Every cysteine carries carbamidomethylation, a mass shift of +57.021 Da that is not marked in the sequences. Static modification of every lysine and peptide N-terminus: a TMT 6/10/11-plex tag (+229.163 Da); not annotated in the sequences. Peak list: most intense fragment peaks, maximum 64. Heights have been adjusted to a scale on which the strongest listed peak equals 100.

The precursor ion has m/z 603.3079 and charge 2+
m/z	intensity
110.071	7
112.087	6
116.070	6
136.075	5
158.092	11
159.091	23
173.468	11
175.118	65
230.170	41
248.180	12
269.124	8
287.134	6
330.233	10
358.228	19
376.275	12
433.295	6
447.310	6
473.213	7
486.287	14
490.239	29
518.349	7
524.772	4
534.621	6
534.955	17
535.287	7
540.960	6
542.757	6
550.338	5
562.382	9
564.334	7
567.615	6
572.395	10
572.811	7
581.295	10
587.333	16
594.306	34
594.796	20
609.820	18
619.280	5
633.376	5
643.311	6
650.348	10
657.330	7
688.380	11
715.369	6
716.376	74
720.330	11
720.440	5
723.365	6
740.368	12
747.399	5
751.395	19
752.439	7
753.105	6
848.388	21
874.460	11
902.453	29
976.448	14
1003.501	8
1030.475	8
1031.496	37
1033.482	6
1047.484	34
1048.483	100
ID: QQTEWER [99%]
Modified residues: only the fixed ones
Monoisotopic mass: 1204.6039 Da
Precursor error: -2.2 ppm
Cleavages seen: 6 of 6
From protein: Putative mitochondrion protein (CTHT_0058180, G0SCR7)
Location: 101-107
Organism: Chaetomium thermophilum
Order not shown by the fragments: none
Explained peaks: R-NH3 immonium = 112.087, y(1)-NH3 = 158.092, W immonium = 159.091, y(1) = 175.118, intact tag = 230.170, y(2)-NH3 = 287.134, a(1) = 330.233, b(1) = 358.228, y(3)-NH3 = 473.213, b(2) = 486.287, y(3) = 490.239, b(3) = 587.333, precursor-H2O++ = 594.306, precursor-NH3++ = 594.796, y(4) = 619.280, a(4) = 688.380, b(4) = 716.376, y(5) = 720.330, y(6) = 848.388, a(5) = 874.460, b(5) = 902.453, a(6) = 1003.501, b(6) = 1031.496

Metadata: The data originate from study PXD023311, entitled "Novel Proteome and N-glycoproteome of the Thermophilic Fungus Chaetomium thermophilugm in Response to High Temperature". Sample: Thermochaetoides thermophila. Sample details: strain: CGMCC 3.17990; material: mycelium; medium: CCM medium; time: 3 days growth; temperature: 30, 50 and 55 °C mixed in one TMT set; fraction: 1. Proteins were subjected to digestion with trypsin. MS/MS on Q Exactive Plus, fragmentation by HCD.